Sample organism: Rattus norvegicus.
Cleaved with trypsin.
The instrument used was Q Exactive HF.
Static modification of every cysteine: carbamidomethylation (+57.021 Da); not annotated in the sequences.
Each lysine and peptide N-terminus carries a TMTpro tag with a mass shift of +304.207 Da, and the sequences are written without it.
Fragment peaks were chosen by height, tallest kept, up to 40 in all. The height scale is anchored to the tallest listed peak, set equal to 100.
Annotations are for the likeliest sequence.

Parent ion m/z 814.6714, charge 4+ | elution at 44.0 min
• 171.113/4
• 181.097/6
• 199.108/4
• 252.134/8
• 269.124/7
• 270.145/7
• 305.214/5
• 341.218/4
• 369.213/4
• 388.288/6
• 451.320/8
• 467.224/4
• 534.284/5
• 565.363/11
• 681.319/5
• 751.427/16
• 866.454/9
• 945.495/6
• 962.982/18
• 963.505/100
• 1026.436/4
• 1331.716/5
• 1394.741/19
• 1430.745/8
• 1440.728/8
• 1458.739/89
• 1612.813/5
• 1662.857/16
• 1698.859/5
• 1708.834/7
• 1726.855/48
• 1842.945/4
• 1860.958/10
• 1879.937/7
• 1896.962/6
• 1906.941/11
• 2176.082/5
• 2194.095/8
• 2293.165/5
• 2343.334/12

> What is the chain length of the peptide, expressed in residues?
Peptide length = 23 residues.

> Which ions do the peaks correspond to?
171.113,int AV
181.097,int PT-H2O
199.108,int PT
252.134,int PTA-H2O
269.124,int PGN
270.145,int PTA
305.214,whole tag
369.213,int PTAV
451.320,y1
467.224,int PGNPT
534.284,b3
565.363,y2
681.319,b4
751.427,y4
866.454,y5
945.495,y6-H2O
962.982,b13^2
963.505,y6
1026.436,b7
1331.716,y10
1394.741,b8-CH4SO
1430.745,a8
1440.728,b8-H2O
1458.739,b8
1612.813,b10
1662.857,b11-CH4SO
1698.859,a11
1708.834,b11-H2O
1726.855,b11
1860.958,b13-CH4SO
1906.941,b13-H2O
2176.082,b16-H2O
2194.095,b16
2293.165,b17

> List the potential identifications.
GGDM[+15.9949]SEEKPGNPTPTAVPDGENK
ID confidence: 0.99

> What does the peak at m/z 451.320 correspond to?
The annotation at m/z 451.320 is y1, which stands for the last residue (K), charge 1+.

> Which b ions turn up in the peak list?
b3, b4, b7, b8, b10, b11, b13, b16 and b17.